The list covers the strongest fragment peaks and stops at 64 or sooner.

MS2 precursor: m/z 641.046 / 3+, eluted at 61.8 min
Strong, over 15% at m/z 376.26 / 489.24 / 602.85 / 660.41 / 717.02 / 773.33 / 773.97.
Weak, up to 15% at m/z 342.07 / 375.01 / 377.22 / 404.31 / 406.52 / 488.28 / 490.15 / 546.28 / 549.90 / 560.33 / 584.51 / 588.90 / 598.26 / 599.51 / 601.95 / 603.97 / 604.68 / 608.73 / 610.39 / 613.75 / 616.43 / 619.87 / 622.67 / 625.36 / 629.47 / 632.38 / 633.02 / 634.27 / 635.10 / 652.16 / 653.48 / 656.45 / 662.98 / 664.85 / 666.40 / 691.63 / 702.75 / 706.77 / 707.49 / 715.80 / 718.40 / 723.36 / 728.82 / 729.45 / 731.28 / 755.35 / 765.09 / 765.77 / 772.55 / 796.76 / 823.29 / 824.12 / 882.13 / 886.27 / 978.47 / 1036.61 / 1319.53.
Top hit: (+229.16)-YVWNGELLDIIK(+229.16) (99%)
Matched intensity: 60%
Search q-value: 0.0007
Source protein: Polyphosphoinositide phosphatase (FIG4, Q92562)
Organism: Homo sapiens
Order not shown by the fragments: Y1-E6
Annotated peaks:
  376.26 y1
  489.24 y2
  978.47 b6
  546.28 b7++
  602.85 b8++
  1319.53 b9
  660.41 b9++
  717.02 b10++
  773.33 b11++
  377.22 y1 iso1
  490.15 y2 iso1

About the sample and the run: Species sampled: Homo sapiens. Experimental condition: material: cell line lysate. The protein sample was treated with trypsin for digestion. The mass spectrometer used was Orbitrap Fusion, with CID as the fragmentation method. MS2 resolution: low (0.5 m/z tolerance).